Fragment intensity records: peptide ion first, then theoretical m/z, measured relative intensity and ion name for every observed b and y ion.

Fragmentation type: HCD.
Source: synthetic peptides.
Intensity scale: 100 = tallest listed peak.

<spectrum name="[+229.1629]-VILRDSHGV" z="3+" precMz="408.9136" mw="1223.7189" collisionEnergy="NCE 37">
<Mz>118.086 175.108 312.167 329.239 356.258 399.199 413.771 442.323 457.287 514.226 525.817 554.327 555.407 783.411 913.567</Mz>
<y>33 35 7 52 18 3 100 41 93 2 9 6 10 2 2</y>
<ann>"y1+" "y2+" "y3+" "b1+" "b4++" "y4+" "b5++" "b2+" "b6++" "y5+" "b7++" "b8++" "b3+" "y7+" "b6+"</ann>
</spectrum>

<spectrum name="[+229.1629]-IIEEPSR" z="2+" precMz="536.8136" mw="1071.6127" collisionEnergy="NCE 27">
<Mz>175.119 343.254 359.204 456.338 488.246 585.381 617.289 714.424 730.373 898.508</Mz>
<y>31 27 100 11 45 51 6 89 27 16</y>
<ann>"y1+" "b1+" "y3+" "b2+" "y4+" "b3+" "y5+" "b4+" "y6+" "b6+"</ann>
</spectrum>

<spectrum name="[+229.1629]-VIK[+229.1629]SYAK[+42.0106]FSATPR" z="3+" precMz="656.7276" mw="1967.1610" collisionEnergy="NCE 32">
<Mz>175.119 272.172 329.239 373.219 400.294 442.323 443.810 444.257 525.342 531.289 560.860 645.913 678.357 719.447 762.963 763.930 798.482 820.472 848.462 849.006 897.532 919.500 1169.595</Mz>
<y>22 19 38 8 25 14 20 9 49 20 48 100 40 34 29 24 31 51 19 43 12 23 12</y>
<ann>"y1+" "y2+" "b1+" "y3+" "b3++" "b2+" "b4++" "y4+" "b5++" "y5+" "b6++" "b7++" "y6+" "b8++" "b9++" "y11++" "b10++" "y12++" "y7+" "b11++" "b12++" "y8+" "y10+"</ann>
</spectrum>

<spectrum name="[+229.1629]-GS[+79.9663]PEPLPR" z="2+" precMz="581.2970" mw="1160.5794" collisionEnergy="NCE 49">
<Mz>175.119 272.172 287.192 385.256 454.190 482.309 611.351 680.285 708.404</Mz>
<y>48 57 48 4 10 100 1 11 18</y>
<ann>"y1+" "y2+" "b1+" "y3+" "b2+" "y4+" "y5+" "b4+" "y6+"</ann>
</spectrum>

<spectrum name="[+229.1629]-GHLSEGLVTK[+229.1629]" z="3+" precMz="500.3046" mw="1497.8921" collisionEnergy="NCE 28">
<Mz>212.629 269.171 288.700 312.687 376.276 377.208 405.719 424.251 462.261 477.323 511.795 537.335 538.332 562.319 576.392 624.367 689.476 746.497 753.409 810.431 875.540 923.515 962.572</Mz>
<y>2 6 3 12 30 13 100 21 43 96 12 11 3 2 45 3 5 11 4 14 4 10 2</y>
<ann>"b2++" "b3++" "y3++" "b4++" "y1+" "b5++" "b6++" "b2+" "b7++" "y2+" "b8++" "b3+" "y8++" "b9++" "y3+" "b4+" "y4+" "y5+" "b5+" "b6+" "y6+" "b7+" "y7+"</ann>
</spectrum>

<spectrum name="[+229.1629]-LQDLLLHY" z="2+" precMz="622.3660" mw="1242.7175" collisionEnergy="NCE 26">
<Mz>319.140 343.254 432.224 471.313 531.829 545.308 586.340 658.392 699.424 812.508 925.592</Mz>
<y>80 2 12 1 95 2 22 10 15 47 100</y>
<ann>"y2+" "b1+" "y3+" "b2+" "b7++" "y4+" "b3+" "y5+" "b4+" "b5+" "b6+"</ann>
</spectrum>

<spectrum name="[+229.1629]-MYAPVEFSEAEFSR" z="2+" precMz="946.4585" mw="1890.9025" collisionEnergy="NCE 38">
<Mz>175.119 262.151 361.211 409.219 524.274 538.262 595.311 609.299 692.364 738.342 791.432 825.374 920.475 972.442 1067.543 1101.485 1154.575 1200.553 1283.618 1297.606 1354.655 1368.643 1483.698 1531.706</Mz>
<y>28 7 100 29 89 4 63 27 4 4 13 6 20 16 4 6 3 3 3 34 1 11 2 10</y>
<ann>"y1+" "y2+" "b1+" "y3+" "b2+" "y4+" "b3+" "y5+" "b4+" "y6+" "b5+" "y7+" "b6+" "y8+" "b7+" "y9+" "b8+" "y10+" "b9+" "y11+" "b10+" "y12+" "b11+" "y13+"</ann>
</spectrum>